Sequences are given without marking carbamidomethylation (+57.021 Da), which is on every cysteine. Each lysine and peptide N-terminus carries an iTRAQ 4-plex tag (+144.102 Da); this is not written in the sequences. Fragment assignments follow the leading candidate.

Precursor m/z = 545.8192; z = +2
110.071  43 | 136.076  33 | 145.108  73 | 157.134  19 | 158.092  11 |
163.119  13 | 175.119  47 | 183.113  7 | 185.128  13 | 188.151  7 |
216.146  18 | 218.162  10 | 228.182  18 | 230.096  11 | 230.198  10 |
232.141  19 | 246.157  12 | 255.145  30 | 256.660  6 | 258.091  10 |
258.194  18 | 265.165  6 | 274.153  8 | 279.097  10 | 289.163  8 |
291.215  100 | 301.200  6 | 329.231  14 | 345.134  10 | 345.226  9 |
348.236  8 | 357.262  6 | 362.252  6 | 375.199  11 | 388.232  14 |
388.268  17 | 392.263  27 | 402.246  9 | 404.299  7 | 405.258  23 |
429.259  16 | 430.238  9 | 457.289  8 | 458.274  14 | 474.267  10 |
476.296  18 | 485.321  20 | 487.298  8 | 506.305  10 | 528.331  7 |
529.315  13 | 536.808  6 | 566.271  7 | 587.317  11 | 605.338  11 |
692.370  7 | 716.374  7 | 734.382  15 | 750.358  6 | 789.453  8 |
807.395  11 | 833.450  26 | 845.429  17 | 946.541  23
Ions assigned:
291.215  y1
405.258  y2
476.296  y3
605.338  y4
734.382  y5
833.450  y6
258.194  b1
357.262  b2
388.232  y2-NH3
716.374  y5-H2O
230.198  a1
145.108  intact tag
Assignment: IVEEANK, probability 0.99
PTMs: only the fixed ones | Elemental formula: C42[13C]6H83N11[15N]2O15 | Precursor error: -3.2 ppm | Species: Mus musculus | Precursor neutral mass: 1089.624 Da

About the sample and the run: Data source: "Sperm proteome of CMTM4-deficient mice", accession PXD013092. Source species: Mus musculus. Experimental condition: material: sperm; itraq mix: Cmtm4 knockout and wild type. Enzymatic digestion was performed using trypsin. Measurements were performed with Q Exactive as the instrument.